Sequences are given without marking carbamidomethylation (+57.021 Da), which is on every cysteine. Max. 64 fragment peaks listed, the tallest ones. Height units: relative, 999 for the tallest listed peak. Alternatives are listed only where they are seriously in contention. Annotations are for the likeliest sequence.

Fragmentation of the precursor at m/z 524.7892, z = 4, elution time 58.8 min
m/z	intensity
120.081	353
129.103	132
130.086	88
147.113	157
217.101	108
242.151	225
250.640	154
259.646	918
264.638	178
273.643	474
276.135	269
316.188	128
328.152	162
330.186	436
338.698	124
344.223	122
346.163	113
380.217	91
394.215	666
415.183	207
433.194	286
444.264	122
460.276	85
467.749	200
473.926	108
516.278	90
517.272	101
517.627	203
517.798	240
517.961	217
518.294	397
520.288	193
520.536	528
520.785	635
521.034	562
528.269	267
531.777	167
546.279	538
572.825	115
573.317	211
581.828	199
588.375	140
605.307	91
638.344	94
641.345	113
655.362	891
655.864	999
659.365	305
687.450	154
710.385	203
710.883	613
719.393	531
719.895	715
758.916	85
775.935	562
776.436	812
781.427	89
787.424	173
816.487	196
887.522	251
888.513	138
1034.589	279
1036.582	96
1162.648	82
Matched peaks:
147.11: y1
460.28: y4
588.38: y5
344.22: y6++
816.49: y7
887.52: y8
444.26: y8++
1034.59: y9
517.80: y9++
1162.65: y10
581.83: y10++
655.36: y11++
719.39: y12++
775.94: y13++
517.63: y13+++
346.16: b3
433.19: b4
217.10: b4++
546.28: b5
273.64: b5++
659.37: b6
330.19: b6++
787.42: b7
394.22: b7++
467.75: b8++
531.78: b9++
605.31: b10++
129.10: y1-H2O
130.09: y1-NH3
572.83: y10-H2O++
573.32: y10-NH3++
710.39: y12-H2O++
710.88: y12-NH3++
328.15: b3-H2O
415.18: b4-H2O
528.27: b5-H2O
264.64: b5-H2O++
520.29: p-H2O++++
520.54: p-NH3++++
242.15: int LQ
276.14: int QF
120.08: Imm-F
517.96: y13+++ isotope
518.29: y13+++ 2nd isotope
520.79: p-NH3++++ isotope
521.03: p-NH3++++ 2nd isotope
655.86: y11++ isotope
719.90: y12++ isotope
776.44: y13++ isotope
Leading candidate: HAHSILQFQFAEVKEALK - near certain, 99%
Modified residues: none
Molecular formula: C97H150N26O26
Monoisotopic mass: 2095.1215 Da
Share of listed intensity explained: 86%
Cleavages seen: 13 of 17
Protein's organism: Homo sapiens
Precursor neutral mass: 2095.128 Da
Residues whose order the peaks leave open: H1-H3, E15-L17

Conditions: The biological material was derived from Homo sapiens. The enzyme used for digestion was trypsin. Fragmentation technique: HCD.